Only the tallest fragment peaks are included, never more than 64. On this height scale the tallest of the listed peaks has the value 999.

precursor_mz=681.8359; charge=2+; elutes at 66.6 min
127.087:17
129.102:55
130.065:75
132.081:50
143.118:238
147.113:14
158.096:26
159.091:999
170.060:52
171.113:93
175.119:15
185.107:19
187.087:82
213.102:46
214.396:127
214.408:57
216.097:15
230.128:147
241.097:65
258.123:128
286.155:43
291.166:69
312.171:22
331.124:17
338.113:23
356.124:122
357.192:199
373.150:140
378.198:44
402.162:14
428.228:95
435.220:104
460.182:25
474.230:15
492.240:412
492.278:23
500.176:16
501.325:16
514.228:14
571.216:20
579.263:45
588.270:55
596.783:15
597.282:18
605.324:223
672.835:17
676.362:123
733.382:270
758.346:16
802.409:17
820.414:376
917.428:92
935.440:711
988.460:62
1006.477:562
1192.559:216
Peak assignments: 147.11 = y1; 291.17 = y3; 378.20 = y4; 435.22 = y5; 492.24 = y6; 605.32 = y7; 676.36 = y8; 733.38 = y9; 820.41 = y10; 935.44 = y11; 1006.48 = y12; 1192.56 = y13; 596.78 = y13^2+; 171.11 = b2; 357.19 = b3; 428.23 = b4; 758.35 = b8; 129.10 = y1-H2O; 474.23 = y6-H2O; 802.41 = y10-H2O; 917.43 = y11-H2O; 988.46 = y12-H2O; 588.27 = y13-NH3^2+; 143.12 = a2; 672.84 = precursor-H2O^2+; 216.10 = int(SGA); 230.13 = int(WA-CO); 258.12 = int(WA); 286.16 = int(VW); 331.12 = int(ADSG); 373.15 = int(WAD); 460.18 = int(WADS); 159.09 = W immonium; 597.28 = y13^2+ M+1
Ranking:
  AVWADSGAIGGSGSK [very strong, 99%]
Calculated mass: 1361.6575 Da
Precursor mass error: -0.2 ppm
Explained intensity: 86%
Backbone bonds with an ion: 12 of 14
From protein: Proline--tRNA ligase (proS, B9LA07)
Residues: 194-208
Neutral mass: 1361.657 Da
Order not shown by the fragments: A1-V2, G13-S14

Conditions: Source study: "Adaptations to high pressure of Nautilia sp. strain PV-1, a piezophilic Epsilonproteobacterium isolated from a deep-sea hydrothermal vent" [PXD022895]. Material from Nautilia sp. PV-1 was analysed. Sample conditions: strain: PV-1; material: cells; genome: NZ_CP026530. Peptides were produced with trypsin as the protease. Acquisition instrument: Q Exactive HF.